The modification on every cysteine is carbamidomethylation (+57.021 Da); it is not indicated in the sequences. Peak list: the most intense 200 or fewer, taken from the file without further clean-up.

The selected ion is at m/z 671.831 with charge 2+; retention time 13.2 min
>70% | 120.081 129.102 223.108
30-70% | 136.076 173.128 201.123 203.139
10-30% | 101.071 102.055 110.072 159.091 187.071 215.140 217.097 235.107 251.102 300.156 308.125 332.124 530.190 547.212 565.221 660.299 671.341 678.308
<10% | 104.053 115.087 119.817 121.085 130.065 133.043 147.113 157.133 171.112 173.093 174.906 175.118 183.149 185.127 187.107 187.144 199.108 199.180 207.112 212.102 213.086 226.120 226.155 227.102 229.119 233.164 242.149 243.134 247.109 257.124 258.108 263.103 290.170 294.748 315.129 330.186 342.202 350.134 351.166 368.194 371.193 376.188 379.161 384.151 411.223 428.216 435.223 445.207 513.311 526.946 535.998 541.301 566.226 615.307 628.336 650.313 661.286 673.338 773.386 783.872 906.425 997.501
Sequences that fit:
#1 SYGAGELLDFSLA	very high
PTMs: none
Chemical formula: C61H91N13O21
Theoretical neutral mass: 1341.6452 Da
Bonds covered: 8 of 12
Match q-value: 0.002
Species: Mus musculus
Observed mass: 1341.647 Da
Stretches of unproven order: S1-Y2, G5-E6, L8-D9, L12-A13
Ions assigned:
- 102.055: immonium E
- 120.081: immonium F
- 121.085: immonium F 13C
- 136.076: immonium Y
- 173.128: int(SL-CO)
- 185.127: y2-H2O
- 187.071: int(GE)
- 201.123: int(SL)
- 203.139: y2
- 207.112: int(FS-CO)
- 215.140: int(EL-CO)
- 217.097: int(FS-H2O)
- 223.108: a2
- 229.119: int(LD)
- 235.107: int(FS)
- 243.134: int(EL)
- 251.102: b2
- 258.108: int(AGE)
- 263.103: int(DF)
- 290.170: y3
- 300.156: int(GEL)
- 308.125: b3
- 315.129: int(GAGE)
- 332.124: int(DFS-H2O)
- 342.202: int(LLD)
- 350.134: int(DFS)
- 351.166: a4
- 371.193: int(AGEL)
- 376.188: int(LDF)
- 379.161: b4
- 547.212: b6-H2O
- 565.221: b6
- 566.226: b6 13C
- 650.313: a7
- 660.299: b7-H2O
- 678.308: b7
- 773.386: b8-H2O
- 906.425: b9

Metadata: The biological source of the sample is Mus musculus. Experimental condition: extract: 80% acetonitrile supernatant, HLB solid phase extraction, reduced and alkylated peptides. The peptides were analyzed without enzymatic digestion. Recorded on Q Exactive.